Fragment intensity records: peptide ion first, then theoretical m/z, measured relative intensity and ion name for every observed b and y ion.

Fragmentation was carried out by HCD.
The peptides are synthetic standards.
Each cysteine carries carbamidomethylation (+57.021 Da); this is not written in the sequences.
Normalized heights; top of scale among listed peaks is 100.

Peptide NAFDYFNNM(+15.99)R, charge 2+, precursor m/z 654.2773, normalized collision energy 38
175.119 (rel. 29) "y1"
186.087 (rel. 100) "b2"
322.154 (rel. 10) "y2"
333.156 (rel. 43) "b3"
349.158 (rel. 2) "y5(2+)"
436.197 (rel. 12) "y3"
448.183 (rel. 8) "b4"
550.240 (rel. 41) "y4"
697.309 (rel. 41) "y5"
860.372 (rel. 27) "y6"
975.399 (rel. 24) "y7"
1122.467 (rel. 10) "y8"

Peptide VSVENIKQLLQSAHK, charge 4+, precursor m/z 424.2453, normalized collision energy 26
147.113 (rel. 4) "y1"
187.108 (rel. 33) "b2"
221.624 (rel. 2) "y4(2+)"
266.161 (rel. 4) "y7(3+)"
284.172 (rel. 6) "y2"
285.653 (rel. 3) "y5(2+)"
342.195 (rel. 3) "y6(2+)"
355.209 (rel. 4) "y3"
442.241 (rel. 29) "y4"
449.753 (rel. 4) "b8(2+)"
470.268 (rel. 6) "y12(3+)"
503.291 (rel. 15) "y13(3+)"
506.295 (rel. 2) "b9(2+)"
526.814 (rel. 16) "y9(2+)"
532.302 (rel. 31) "y14(3+)"
570.299 (rel. 35) "y5"
583.356 (rel. 7) "y10(2+)"
640.378 (rel. 29) "y11(2+)"
642.346 (rel. 3) "b6"
683.383 (rel. 14) "y6"
704.899 (rel. 100) "y12(2+)"
705.901 (rel. 28) "b13(2+)"
754.433 (rel. 3) "y13(2+)"
770.441 (rel. 3) "b7"
796.468 (rel. 7) "y7"
898.499 (rel. 10) "b8"
924.526 (rel. 8) "y8"
1011.583 (rel. 3) "b9"
1052.621 (rel. 4) "y9"

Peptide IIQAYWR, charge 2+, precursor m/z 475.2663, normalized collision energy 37
175.119 (rel. 31) "y1"
227.175 (rel. 10) "b2"
355.234 (rel. 3) "b3"
361.198 (rel. 16) "y2"
524.262 (rel. 18) "y3"
595.299 (rel. 52) "y4"
723.357 (rel. 100) "y5"
836.441 (rel. 21) "y6"

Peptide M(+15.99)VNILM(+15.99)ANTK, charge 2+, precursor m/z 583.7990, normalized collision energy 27
147.113 (rel. 4) "y1"
247.111 (rel. 43) "b2"
248.160 (rel. 5) "y2"
347.184 (rel. 1) "y6(2+)"
361.154 (rel. 28) "b3"
362.203 (rel. 7) "y3"
433.241 (rel. 16) "y4"
460.747 (rel. 2) "y8(2+)"
474.238 (rel. 17) "b4"
510.281 (rel. 1) "y9(2+)"
580.276 (rel. 27) "y5"
587.322 (rel. 3) "b5"
693.360 (rel. 62) "y6"
734.358 (rel. 2) "b6"
806.444 (rel. 28) "y7"
920.487 (rel. 100) "y8"
1019.555 (rel. 10) "y9"

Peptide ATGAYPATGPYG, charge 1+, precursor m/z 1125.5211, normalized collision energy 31
230.114 (rel. 6) "b3"
239.103 (rel. 4) "y2"
301.151 (rel. 14) "b4"
336.155 (rel. 35) "y3"
393.177 (rel. 21) "y4"
464.214 (rel. 11) "b5"
494.225 (rel. 24) "y5"
561.267 (rel. 7) "b6"
565.262 (rel. 4) "y6"
632.304 (rel. 5) "b7"
662.314 (rel. 100) "y7"
733.352 (rel. 4) "b8"
825.378 (rel. 15) "y8"

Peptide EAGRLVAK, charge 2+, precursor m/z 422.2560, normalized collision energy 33
147.113 (rel. 100) "y1"
201.087 (rel. 4) "b2"
218.150 (rel. 50) "y2"
317.218 (rel. 9) "y3"
357.735 (rel. 13) "y7(2+)"
414.210 (rel. 19) "b4"
527.294 (rel. 28) "b5"
626.362 (rel. 52) "b6"
643.425 (rel. 39) "y6"
697.399 (rel. 52) "b7"
714.462 (rel. 31) "y7"

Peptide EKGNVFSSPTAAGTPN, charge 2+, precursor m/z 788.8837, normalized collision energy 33
133.061 (rel. 5) "y1"
230.114 (rel. 100) "y2"
331.161 (rel. 4) "y3"
429.209 (rel. 2) "b4"
528.278 (rel. 2) "b5"
674.331 (rel. 1) "b14(2+)"
675.346 (rel. 2) "b6"
728.357 (rel. 2) "y8"
762.378 (rel. 2) "b7"
849.410 (rel. 3) "b8"
1118.548 (rel. 2) "b11"
1189.585 (rel. 3) "b12"
1246.606 (rel. 2) "b13"
1347.654 (rel. 6) "b14"